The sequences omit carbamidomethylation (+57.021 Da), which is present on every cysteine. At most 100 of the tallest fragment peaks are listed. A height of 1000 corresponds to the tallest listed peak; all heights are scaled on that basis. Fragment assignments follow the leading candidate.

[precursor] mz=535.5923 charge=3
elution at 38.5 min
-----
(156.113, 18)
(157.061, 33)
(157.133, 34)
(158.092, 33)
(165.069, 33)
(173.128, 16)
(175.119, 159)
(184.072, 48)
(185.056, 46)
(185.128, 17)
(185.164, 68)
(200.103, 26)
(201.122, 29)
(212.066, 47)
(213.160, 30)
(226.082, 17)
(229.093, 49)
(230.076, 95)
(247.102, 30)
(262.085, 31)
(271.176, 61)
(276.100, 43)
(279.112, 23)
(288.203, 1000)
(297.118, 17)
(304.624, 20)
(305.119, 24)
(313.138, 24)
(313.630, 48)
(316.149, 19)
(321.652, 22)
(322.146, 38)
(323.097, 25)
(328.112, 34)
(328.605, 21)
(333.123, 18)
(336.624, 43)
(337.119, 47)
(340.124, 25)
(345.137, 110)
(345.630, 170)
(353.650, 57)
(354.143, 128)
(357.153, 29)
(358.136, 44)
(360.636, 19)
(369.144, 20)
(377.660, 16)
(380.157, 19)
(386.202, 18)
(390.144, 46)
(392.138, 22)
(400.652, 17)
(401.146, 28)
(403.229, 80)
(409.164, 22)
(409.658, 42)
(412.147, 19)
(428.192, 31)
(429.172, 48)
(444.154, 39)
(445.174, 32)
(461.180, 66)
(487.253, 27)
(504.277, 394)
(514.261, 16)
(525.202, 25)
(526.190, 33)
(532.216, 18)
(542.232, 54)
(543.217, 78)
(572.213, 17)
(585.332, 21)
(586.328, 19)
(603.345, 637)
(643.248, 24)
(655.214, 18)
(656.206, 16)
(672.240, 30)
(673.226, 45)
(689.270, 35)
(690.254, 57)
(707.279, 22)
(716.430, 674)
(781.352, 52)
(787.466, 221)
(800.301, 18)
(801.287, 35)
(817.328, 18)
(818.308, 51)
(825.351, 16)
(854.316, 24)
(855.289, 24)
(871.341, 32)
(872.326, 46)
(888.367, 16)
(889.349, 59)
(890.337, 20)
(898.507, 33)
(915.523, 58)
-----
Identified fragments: 175.119 [y1+] | 288.203 [y2+] | 403.229 [y3+] | 504.277 [y4+] | 603.345 [y5+] | 716.430 [y6+] | 787.466 [y7+] | 915.523 [y8+] | 229.093 [b2+] | 358.136 [b3+] | 429.172 [b4+] | 543.217 [b5+] | 690.254 [b6+] | 818.308 [b7+] | 889.349 [b8+] | 158.092 [y1-NH3+] | 271.176 [y2-NH3+] | 386.202 [y3-NH3+] | 487.253 [y4-NH3+] | 585.332 [y5-H2O+] | 898.507 [y8-NH3+] | 212.066 [b2-NH3+] | 340.124 [b3-H2O+] | 412.147 [b4-NH3+] | 525.202 [b5-H2O+] | 526.190 [b5-NH3+] | 672.240 [b6-H2O+] | 673.226 [b6-NH3+] | 800.301 [b7-H2O+] | 801.287 [b7-NH3+] | 825.351 [b8-CH4SO+] | 871.341 [b8-H2O+] | 872.326 [b8-NH3+] | 514.261 [precursor-CH4SO+++] | 157.133 [int(AL-CO)] | 173.128 [int(VT-CO)] | 185.128 [int(AL)] | 185.164 [int(LV-CO)] | 200.103 [int(QA)] | 201.122 [int(VT)] | 213.160 [int(LV)] | 262.085 [int(NM[Oxidation])] | 276.100 [int(M[Oxidation]Q)] | 316.149 [int(VTD)] | 333.123 [int(ANM[Oxidation])] | 390.144 [int(NM[Oxidation]Q)] | 461.180 [int(ANM[Oxidation]Q)]
Suggested sequence: NNQ[Deamidated]ANM[Oxidation]QALVTDLR [35%]; or NN[Deamidated]QANM[Oxidation]QALVTDLR [35%]; or N[Deamidated]NQANM[Oxidation]QALVTDLR [25%]
Species: Legionella pneumophila | Observed mass: 1603.755 Da

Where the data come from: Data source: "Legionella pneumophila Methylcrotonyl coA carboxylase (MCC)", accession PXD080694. The study covers Legionella pneumophila subsp. pneumophila and Legionella pneumophila subsp. pneumophila str. Philadelphia 1. The sample: strain: Philadelphia 1 (ATCC 33152); extract: StrepXT affinity purification, SDS-PAGE gel band. Cleavage enzyme: trypsin. Acquisition was done on Orbitrap Exploris 240.